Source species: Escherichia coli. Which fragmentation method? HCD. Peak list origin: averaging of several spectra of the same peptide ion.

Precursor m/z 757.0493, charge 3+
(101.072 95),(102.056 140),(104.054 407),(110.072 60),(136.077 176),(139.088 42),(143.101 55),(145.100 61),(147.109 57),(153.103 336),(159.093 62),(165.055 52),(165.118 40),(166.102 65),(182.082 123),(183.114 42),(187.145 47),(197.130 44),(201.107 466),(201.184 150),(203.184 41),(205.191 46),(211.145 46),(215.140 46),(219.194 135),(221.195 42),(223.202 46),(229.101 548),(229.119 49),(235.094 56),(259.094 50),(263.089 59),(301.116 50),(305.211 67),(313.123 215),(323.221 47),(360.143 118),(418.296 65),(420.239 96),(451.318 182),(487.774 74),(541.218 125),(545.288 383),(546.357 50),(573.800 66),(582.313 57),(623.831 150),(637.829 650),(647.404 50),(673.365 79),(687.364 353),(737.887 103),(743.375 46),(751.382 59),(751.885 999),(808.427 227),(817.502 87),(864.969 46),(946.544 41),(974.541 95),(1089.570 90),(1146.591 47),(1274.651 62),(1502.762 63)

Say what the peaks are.
182.082: y1 +Y | 313.123: y2 +M | 541.218: y4 +PM | 420.239: b1 +(itraq8)-D | 974.541: b6 | 487.774: b6(2+) | 1089.570: b7 +N(deam) | 545.288: b7(2+) | 1146.591: b8 +G | 573.800: b8(2+) | 1274.651: b9 +Q | 637.829: b9(2+) | 687.364: b10(2+) +V | 1502.762: b11 +E | 751.885: b11(2+) | 808.427: b12(2+) +I | 864.969: b13(2+) +L | 743.375: b11-NH3(2+) | 946.544: a6 | 751.382: precursor-NH3(3+) | 201.107: int(PM-CO) | 211.145: int(LP) | 229.101: int(PM) | 229.119: int(VE) | 235.094: int(MM-CO) | 263.089: int(MM) | 301.116: int(N(deam)GQ) | 360.143: int(PMM) | 101.072: immonium Q | 102.056: immonium E | 104.054: immonium M | 136.077: immonium Y | 305.211: cleaved tag

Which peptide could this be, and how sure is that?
{"(itraq8)-DRPMAVN(deam)GQVEILPMMY": 0.99}

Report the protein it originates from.
Dihydrolipoyllysine-residue succinyltransferase component of 2-oxoglutarate dehydrogenase complex (sucB, P0AFG6), residues 353 to 369.

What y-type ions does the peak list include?
y1, y2 and y4.

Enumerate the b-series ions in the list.
b1, b6, b7, b8, b9, b10, b11, b12 and b13.